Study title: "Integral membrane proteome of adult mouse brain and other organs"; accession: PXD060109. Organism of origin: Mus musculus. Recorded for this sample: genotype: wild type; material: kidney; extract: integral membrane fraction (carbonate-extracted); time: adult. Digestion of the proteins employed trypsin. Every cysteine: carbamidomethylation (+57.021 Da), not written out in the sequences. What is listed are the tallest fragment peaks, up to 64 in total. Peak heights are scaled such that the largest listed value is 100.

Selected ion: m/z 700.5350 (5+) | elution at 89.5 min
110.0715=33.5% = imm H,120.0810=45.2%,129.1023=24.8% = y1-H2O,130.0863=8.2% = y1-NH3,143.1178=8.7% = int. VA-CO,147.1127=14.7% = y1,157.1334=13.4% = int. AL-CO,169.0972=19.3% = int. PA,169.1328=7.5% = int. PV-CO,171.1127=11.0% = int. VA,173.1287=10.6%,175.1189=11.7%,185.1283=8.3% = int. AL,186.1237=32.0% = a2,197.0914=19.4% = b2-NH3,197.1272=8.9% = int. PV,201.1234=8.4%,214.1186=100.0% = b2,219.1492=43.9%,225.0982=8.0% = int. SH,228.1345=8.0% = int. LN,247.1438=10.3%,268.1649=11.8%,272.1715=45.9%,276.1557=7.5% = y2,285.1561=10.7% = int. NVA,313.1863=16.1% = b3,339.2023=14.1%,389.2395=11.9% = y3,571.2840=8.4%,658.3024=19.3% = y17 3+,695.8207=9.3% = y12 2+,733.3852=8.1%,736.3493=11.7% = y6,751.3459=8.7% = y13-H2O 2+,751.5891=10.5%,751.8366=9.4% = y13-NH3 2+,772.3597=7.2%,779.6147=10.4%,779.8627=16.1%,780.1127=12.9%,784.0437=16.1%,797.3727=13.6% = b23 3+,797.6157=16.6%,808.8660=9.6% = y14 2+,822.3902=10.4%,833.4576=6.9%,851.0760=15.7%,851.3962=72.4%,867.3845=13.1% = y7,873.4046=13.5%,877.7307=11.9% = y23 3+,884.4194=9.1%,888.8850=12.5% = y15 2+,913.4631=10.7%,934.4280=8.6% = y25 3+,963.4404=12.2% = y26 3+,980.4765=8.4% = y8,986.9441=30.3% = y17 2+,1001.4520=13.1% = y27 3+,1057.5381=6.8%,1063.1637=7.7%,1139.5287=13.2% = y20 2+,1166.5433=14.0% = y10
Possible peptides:
1) VNVALNSAVSHEPAHPVCPESHGEIMMTDLEK	99%
Modified residues: only the fixed ones
Chemical formula: C148H236N42O50S3
Calculated mass: 3497.6378 Da
Error: +0.2 ppm
Cleavages seen: 19 of 31
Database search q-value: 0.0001
Protein match: Multidrug and toxin extrusion protein 1 (Slc47a1, Q8K0H1)
Protein's organism: Mus musculus
Precursor neutral mass: 3497.639 Da
Residues whose order the peaks leave open: V1-N2, A4-L5, A8-V9, S10-E12, P13-H15, P16-V17, P19-E20, S21-H22, M27-D29